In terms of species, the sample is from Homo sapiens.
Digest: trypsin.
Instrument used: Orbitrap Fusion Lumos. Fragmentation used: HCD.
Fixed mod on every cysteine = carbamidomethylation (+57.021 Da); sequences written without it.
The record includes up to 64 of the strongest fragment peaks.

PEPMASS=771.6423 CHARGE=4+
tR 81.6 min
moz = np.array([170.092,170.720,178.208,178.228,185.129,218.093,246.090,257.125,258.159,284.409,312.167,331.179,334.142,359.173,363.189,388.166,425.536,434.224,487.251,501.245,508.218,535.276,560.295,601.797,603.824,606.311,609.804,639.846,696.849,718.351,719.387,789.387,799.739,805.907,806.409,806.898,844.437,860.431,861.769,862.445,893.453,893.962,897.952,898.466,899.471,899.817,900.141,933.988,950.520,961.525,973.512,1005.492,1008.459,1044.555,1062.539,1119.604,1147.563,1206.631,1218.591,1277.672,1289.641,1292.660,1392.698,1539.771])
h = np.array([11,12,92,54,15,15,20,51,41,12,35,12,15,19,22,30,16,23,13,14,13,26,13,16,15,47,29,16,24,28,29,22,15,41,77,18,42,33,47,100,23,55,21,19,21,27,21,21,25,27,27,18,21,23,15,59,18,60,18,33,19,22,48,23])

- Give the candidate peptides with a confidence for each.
  1. AANMIPAHDSPLAALAFDASGTK[GG]LATASEK | 99%

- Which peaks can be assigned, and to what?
  internal-LA at 185.129 | internal-NM at 246.090 | b3+ at 257.125 | internal-AFD at 334.142 | internal-NMI at 359.173 | y3+ at 363.189 | b4+ at 388.166 | y4+ at 434.224 | b5+ at 501.245 | internal-PAHDS at 508.218 | y5+ at 535.276 | y10++ at 560.295 | y11++ at 603.824 | y6+ at 606.311 | b12++ at 609.804 | y13++ at 696.849 | y7+ at 719.387 | y15++ at 805.907 | b8+ at 806.409 | y25+++ at 861.769 | y16++ at 862.445 | y17++ at 897.952 | y26+++ at 899.471 | y8+ at 961.525 | b10+ at 1008.459 | y9-H2O+ at 1044.555 | y10+ at 1119.604 | y11+ at 1206.631 | b12+ at 1218.591 | y12+ at 1277.672 | b13+ at 1289.641 | y13+ at 1392.698 | y14+ at 1539.771

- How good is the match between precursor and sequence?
  Calculated m/z: 771.6421; error: +0.2 ppm.